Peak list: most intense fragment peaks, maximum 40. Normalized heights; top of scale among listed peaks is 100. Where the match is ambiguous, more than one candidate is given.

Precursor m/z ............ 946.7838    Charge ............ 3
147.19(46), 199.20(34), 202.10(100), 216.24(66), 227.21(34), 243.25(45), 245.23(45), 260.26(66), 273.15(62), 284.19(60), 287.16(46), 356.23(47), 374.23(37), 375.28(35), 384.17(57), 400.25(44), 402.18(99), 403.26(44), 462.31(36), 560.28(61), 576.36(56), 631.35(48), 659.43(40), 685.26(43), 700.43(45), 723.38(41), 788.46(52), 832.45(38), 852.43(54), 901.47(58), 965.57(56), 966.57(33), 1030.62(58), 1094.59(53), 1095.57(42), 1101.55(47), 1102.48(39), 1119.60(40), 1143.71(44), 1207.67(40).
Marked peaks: 202.10 = b3, 402.18 = b5, 260.26 = y2, 273.15 = b4, 384.17 = b5-18, 965.57 = y8, 576.36 = y5, 852.43 = y7, 1094.59 = y9, 1101.55 = b12-18, 147.19 = y1, 685.26 = b8, 1095.57 = y9 isotope, 723.38 = y6, 1207.67 = y10, 1119.60 = b12, 1102.48 = b12-18 isotope, 832.45 = b9, 462.31 = y4, 375.28 = y3, 966.57 = y8 isotope
Hits: {"SGGAEPDAFEASISQALLELEM(ox)NSDLK": "very strong"}
Modified residues: oxidation on M22; Chemical formula: C120H192N30O47S; Error: +0.7 ppm; Bond coverage: 16 of 26; From protein: 40S ribosomal protein S7 (552564, A0A7M7RB16); Location: 32-58; Organism: Apis mellifera; Order not fixed by the main ion series: S1-G3, P6-A8, E10-S12, I13-L17

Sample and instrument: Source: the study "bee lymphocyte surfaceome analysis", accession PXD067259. organism=Apis mellifera. Sample details: material: hemocytes; extract: cell-surface tryptic shaving peptides. The protease used was trypsin. The peptide ions were fragmented by HCD; the mass spectrometer was Orbitrap Exploris 240. Expect fragment mass errors of up to 0.5 m/z.